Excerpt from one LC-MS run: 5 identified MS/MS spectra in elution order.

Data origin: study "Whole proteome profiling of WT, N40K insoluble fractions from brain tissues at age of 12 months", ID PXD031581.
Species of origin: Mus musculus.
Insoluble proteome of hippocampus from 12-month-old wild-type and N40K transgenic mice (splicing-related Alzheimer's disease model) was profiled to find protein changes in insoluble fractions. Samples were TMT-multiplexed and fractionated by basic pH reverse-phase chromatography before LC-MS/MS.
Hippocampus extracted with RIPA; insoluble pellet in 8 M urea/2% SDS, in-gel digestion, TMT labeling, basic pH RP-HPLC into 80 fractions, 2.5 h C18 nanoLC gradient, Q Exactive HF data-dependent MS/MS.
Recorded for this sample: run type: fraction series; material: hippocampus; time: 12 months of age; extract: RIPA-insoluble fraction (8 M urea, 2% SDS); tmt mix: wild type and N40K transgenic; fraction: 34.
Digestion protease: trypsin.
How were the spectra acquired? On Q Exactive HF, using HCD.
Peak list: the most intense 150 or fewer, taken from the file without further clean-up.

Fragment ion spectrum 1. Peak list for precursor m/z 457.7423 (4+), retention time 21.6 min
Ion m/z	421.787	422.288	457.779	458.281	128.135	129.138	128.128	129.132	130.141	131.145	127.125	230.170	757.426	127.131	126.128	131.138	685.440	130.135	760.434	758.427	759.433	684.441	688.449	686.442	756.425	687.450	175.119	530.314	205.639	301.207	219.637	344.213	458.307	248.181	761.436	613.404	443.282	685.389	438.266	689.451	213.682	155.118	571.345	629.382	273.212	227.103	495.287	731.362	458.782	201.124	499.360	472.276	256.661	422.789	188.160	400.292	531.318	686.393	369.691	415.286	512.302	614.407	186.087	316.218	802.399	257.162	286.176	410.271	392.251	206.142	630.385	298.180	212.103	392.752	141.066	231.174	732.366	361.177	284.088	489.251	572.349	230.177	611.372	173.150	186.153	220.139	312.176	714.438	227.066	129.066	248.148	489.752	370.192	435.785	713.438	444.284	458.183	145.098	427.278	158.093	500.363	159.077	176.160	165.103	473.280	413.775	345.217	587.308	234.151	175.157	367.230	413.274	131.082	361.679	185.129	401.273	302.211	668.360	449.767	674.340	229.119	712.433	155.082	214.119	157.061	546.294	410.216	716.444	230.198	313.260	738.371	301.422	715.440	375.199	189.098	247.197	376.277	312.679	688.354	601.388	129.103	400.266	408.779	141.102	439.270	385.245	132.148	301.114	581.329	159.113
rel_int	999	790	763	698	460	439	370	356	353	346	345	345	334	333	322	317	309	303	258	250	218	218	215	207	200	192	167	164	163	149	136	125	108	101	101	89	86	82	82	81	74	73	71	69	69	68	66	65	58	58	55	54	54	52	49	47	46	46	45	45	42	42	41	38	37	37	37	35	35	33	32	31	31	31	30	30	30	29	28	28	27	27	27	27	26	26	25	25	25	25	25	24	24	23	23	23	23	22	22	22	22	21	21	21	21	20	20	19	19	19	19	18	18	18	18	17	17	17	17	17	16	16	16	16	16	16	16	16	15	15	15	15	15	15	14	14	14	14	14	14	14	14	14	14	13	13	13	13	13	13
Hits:
  [TMT6plex]-AHGQDLGTAGSC[Carbamidomethyl]LRR	99%
Modifications: a TMT 6/10/11-plex tag on the N-terminus and carbamidomethylation on C12 | Precursor error: +1.6 ppm | Measured neutral mass: 1826.940 Da | Stretches of unproven order: G7-T8, A9-R14
Marked peaks: reporter ion 126.128; reporter ion 127.125; reporter ion 127.131; reporter ion 128.128; reporter ion 128.135; reporter ion 129.132; reporter ion 129.138; reporter ion 130.135; reporter ion 130.141; reporter ion 131.138; reporter ion 131.145; reporter ion isotope 132.148; y1-NH3 158.093; y1 175.119; b2++ 219.637; b2++ isotope 220.139; tag ion 230.170; tag ion isotope 231.174; b3++ 248.148; a1 273.212; b1 301.207; b1 isotope 302.211; b4++ 312.176; b4++ isotope 312.679; b5-NH3++ 361.177; b5-NH3++ isotope 361.679; b5++ 369.691; b5++ isotope 370.192; y7++ 410.216; a2 410.271; y3-NH3 427.278; b2 438.266; b2 isotope 439.270; y9++ 489.251; y9++ isotope 489.752; b3 495.287; y4-NH3 587.308; y5-NH3 674.340; y6-NH3 731.362; y6-NH3 isotope 732.366; b5 738.371; y7-NH3 802.399

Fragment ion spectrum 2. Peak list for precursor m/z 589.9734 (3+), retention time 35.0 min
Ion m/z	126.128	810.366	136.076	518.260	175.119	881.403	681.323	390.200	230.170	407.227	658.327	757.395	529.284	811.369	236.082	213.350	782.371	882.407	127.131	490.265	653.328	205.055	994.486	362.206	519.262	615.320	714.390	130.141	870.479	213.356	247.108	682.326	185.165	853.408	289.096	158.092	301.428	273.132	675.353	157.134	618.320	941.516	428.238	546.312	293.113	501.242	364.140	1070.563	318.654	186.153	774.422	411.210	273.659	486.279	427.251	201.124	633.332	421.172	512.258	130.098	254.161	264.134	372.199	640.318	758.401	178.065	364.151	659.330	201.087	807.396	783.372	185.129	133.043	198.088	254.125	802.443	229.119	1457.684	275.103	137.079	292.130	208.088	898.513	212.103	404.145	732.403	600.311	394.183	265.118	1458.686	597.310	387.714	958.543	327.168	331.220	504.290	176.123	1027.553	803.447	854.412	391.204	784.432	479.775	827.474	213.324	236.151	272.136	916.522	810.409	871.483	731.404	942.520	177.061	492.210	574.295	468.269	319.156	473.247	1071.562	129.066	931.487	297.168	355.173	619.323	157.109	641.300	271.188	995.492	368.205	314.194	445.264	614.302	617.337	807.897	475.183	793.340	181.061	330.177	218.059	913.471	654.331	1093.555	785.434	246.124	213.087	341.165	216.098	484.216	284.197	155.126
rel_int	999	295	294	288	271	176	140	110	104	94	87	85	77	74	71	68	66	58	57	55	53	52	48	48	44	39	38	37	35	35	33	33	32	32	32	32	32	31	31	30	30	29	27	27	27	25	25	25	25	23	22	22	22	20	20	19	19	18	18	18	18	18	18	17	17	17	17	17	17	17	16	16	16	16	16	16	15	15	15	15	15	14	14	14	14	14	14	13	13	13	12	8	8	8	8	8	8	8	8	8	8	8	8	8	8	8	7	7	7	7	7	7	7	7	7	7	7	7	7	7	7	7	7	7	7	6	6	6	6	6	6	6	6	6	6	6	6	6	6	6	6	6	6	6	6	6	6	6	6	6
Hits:
  [TMT6plex]-C[Carbamidomethyl]QYEALVETNRR	99%
Modifications: a TMT 6/10/11-plex tag on the N-terminus and carbamidomethylation on C1 | Precursor error: +2.7 ppm | Measured neutral mass: 1766.898 Da | Stretches of unproven order: none
Marked peaks: reporter ion 126.128; reporter ion 127.131; reporter ion 130.141; C(cam) immonium 133.043; Y immonium 136.076; Y immonium isotope 137.079; y1-H2O 157.109; int(AL-CO) 157.134; y1-NH3 158.092; y1 175.119; y1 isotope 176.123; int(AL) 185.129; int(TN-H2O) 198.088; int(EA) 201.087; int(VE-CO) 201.124; int(TN) 216.098; int(VE) 229.119; tag ion 230.170; int(QY-CO) 264.134; int(YE-CO) 265.118; y4++ 273.659; int(YE-H2O) 275.103; int(ALV) 284.197; int(QY) 292.130; int(YE) 293.113; y2-NH3 314.194; y2 331.220; a1 362.206; int(YEA) 364.151; int(TNR) 372.199; y6++ 387.714; b1 390.200; b1 isotope 391.204; int(QYE) 421.172; y3-H2O 427.251; y3-NH3 428.238; y3 445.264; y8++ 479.775; a2 490.265; int(QYEA) 492.210; int(ETNR) 501.242; b2 518.260; b2 isotope 519.262; y4-NH3 529.284; y4 546.312; a3 653.328; a3 isotope 654.331; y5-NH3 658.327; y5-NH3 isotope 659.330; y5 675.353; b3 681.323; b3 isotope 682.326; y6-NH3 757.395; y6-NH3 isotope 758.401; y6 774.422; a4 782.371; a4 isotope 783.372; b4-NH3 793.340; b4 810.366; b4 isotope 811.369; a5 853.408; a5 isotope 854.412; y7-NH3 870.479; y7-NH3 isotope 871.483; b5 881.403; b5 isotope 882.407; y8-NH3 941.516; y8-NH3 isotope 942.520; y8 958.543; b6 994.486; b6 isotope 995.492; y9-NH3 1070.563; y9-NH3 isotope 1071.562; b7 1093.555

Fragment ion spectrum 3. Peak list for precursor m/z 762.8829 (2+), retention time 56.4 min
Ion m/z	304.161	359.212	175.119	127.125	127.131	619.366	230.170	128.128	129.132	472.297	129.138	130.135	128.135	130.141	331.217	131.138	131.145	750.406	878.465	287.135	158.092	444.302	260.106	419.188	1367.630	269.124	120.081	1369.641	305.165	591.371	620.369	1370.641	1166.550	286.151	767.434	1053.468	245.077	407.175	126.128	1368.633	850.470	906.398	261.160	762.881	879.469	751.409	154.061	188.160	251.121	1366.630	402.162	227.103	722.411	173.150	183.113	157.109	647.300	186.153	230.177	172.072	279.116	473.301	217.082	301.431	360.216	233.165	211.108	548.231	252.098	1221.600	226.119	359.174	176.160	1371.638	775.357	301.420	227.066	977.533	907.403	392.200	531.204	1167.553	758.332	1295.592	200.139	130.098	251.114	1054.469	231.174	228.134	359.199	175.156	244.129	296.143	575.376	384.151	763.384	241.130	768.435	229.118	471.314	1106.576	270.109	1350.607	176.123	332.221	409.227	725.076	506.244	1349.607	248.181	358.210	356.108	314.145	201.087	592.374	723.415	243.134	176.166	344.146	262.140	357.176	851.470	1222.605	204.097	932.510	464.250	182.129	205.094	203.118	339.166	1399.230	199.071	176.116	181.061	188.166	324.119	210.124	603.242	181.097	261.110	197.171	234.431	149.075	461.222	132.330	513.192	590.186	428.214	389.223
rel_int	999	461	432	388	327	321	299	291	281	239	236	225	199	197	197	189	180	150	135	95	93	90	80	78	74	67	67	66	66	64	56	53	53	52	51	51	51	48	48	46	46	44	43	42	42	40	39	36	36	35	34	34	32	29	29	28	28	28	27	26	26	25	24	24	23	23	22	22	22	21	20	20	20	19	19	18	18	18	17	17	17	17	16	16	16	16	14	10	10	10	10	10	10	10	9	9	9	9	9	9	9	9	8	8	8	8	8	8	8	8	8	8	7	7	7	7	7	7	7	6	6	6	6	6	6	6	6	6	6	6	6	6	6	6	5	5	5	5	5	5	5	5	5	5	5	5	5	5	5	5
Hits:
  [TMT6plex]-EIFMQVEDER	99%
Modifications: a TMT 6/10/11-plex tag on the N-terminus | Precursor error: +1.3 ppm | Measured neutral mass: 1523.751 Da | Stretches of unproven order: none
Marked peaks: F immonium 120.081; reporter ion 126.128; reporter ion 127.125; reporter ion 127.131; reporter ion 128.128; reporter ion 128.135; reporter ion 129.132; reporter ion 129.138; reporter ion 130.135; reporter ion 130.141; reporter ion 131.138; reporter ion 131.145; y1-H2O 157.109; y1-NH3 158.092; y1 175.119; y1 isotope 176.123; int(QV-CO) 200.139; int(VE-H2O) 211.108; int(ED-CO) 217.082; int(ED-H2O) 227.066; int(QV) 228.134; int(VE) 229.118; tag ion 230.170; tag ion isotope 231.174; int(IF-CO) 233.165; int(ED) 245.077; int(FM-CO) 251.121; int(MQ) 260.106; int(MQ) isotope 261.110; int(IF) 261.160; int(FM) 279.116; y2-H2O 286.151; y2-NH3 287.135; y2 304.161; y2 isotope 305.165; a1 331.217; a1 isotope 332.221; int(QVE-H2O) 339.166; int(VED) 344.146; int(QVE) 357.176; int(MQV) 359.174; b1 359.212; b1 isotope 360.216; int(IFM) 392.200; y3-NH3 402.162; int(FMQ) 407.175; y3 419.188; a2 444.302; b2 472.297; b2 isotope 473.301; int(FMQV) 506.244; y4-NH3 531.204; y4 548.231; a3 591.371; a3 isotope 592.374; b3 619.366; b3 isotope 620.369; y5 647.300; a4 722.411; a4 isotope 723.415; b4 750.406; b4 isotope 751.409; y6-NH3 758.332; prec++ 762.881; prec++ isotope 763.384; y6 775.357; a5 850.470; a5 isotope 851.470; b5 878.465; b5 isotope 879.469; y7 906.398; y7 isotope 907.403; b6 977.533; y8 1053.468; y8 isotope 1054.469; b7 1106.576; y9 1166.550; y9 isotope 1167.553; b8 1221.600; b8 isotope 1222.605

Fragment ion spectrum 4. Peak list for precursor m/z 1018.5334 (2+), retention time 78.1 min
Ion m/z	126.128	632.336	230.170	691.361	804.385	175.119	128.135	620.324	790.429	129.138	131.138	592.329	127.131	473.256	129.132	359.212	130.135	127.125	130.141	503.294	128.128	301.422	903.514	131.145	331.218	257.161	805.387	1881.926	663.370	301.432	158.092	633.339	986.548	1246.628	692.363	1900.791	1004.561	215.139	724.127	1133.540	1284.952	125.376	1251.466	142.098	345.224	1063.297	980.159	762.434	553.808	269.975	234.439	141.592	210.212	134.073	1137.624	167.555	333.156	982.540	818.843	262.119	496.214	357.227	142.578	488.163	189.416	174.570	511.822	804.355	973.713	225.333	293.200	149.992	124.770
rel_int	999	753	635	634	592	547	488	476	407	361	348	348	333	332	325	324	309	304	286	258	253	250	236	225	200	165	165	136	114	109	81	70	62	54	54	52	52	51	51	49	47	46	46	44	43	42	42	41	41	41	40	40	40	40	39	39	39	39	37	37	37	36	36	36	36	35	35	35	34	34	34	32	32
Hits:
  [TMT6plex]-ENFAVLTIDGDEASAVR	99%
Modifications: a TMT 6/10/11-plex tag on the N-terminus | Precursor error: +4.8 ppm | Measured neutral mass: 2035.052 Da | Stretches of unproven order: I8-D9, G10-D11, A13-S14, A15-V16
Marked peaks: reporter ion 126.128; reporter ion 127.125; reporter ion 127.131; reporter ion 128.128; reporter ion 128.135; reporter ion 129.132; reporter ion 129.138; reporter ion 130.135; reporter ion 130.141; reporter ion 131.138; reporter ion 131.145; y1-NH3 158.092; y1 175.119; int(LT) 215.139; tag ion 230.170; y2-NH3 257.161; int(NF) 262.119; a1 331.218; int(NFA) 333.156; y3 345.224; b1 359.212; b2 473.256; y5 503.294; a3 592.329; b3 620.324; y6 632.336; y6 isotope 633.339; a4 663.370; b4 691.361; b4 isotope 692.363; a5 762.434; b5 790.429; y8 804.385; y8 isotope 805.387; b6 903.514; b7-H2O 986.548; b7 1004.561; y11 1133.540; y12 1246.628

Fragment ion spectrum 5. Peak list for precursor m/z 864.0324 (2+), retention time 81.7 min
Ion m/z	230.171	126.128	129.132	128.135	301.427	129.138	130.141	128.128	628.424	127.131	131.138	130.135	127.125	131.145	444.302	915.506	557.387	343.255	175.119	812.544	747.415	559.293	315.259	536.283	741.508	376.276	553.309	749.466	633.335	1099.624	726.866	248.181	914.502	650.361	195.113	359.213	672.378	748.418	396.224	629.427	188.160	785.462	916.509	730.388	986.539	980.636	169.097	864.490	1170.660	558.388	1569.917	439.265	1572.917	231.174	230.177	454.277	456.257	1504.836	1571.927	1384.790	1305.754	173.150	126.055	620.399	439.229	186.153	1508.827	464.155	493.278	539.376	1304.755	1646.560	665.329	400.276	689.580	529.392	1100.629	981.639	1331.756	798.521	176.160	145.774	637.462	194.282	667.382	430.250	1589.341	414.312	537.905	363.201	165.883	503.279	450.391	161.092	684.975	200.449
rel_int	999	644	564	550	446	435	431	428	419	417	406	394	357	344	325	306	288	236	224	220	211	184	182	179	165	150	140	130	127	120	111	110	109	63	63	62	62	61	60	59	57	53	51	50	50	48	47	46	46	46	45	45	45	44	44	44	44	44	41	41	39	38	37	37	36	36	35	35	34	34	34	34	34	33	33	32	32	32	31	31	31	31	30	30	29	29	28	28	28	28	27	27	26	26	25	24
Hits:
  [TMT6plex]-LTLALAPAPPPPPSR	90%
Modifications: a TMT 6/10/11-plex tag on the N-terminus | Precursor error: +9.2 ppm | Measured neutral mass: 1726.050 Da | Stretches of unproven order: P7-A8, P12-S14
Marked peaks: reporter ion 126.128; reporter ion 127.125; reporter ion 127.131; reporter ion 128.128; reporter ion 128.135; reporter ion 129.132; reporter ion 129.138; reporter ion 130.135; reporter ion 130.141; reporter ion 131.138; reporter ion 131.145; int(AP) 169.097; y1 175.119; int(PP) 195.113; tag ion 230.171; tag ion isotope 231.174; a1 315.259; b1 343.255; int(PAPP) 363.201; y4-NH3 439.229; b2 444.302; y4 456.257; a3 529.392; y5-NH3 536.283; b3-H2O 539.376; y5 553.309; b3 557.387; b3 isotope 558.388; b4 628.424; b4 isotope 629.427; y6-NH3 633.335; y6 650.361; y7-NH3 730.388; b5 741.508; y7 747.415; y7 isotope 748.418; b6 812.544; y9 915.506; y9 isotope 916.509; b8 980.636; b8 isotope 981.639; y10 986.539; y11 1099.624; y11 isotope 1100.629; y12 1170.660; y14 1384.790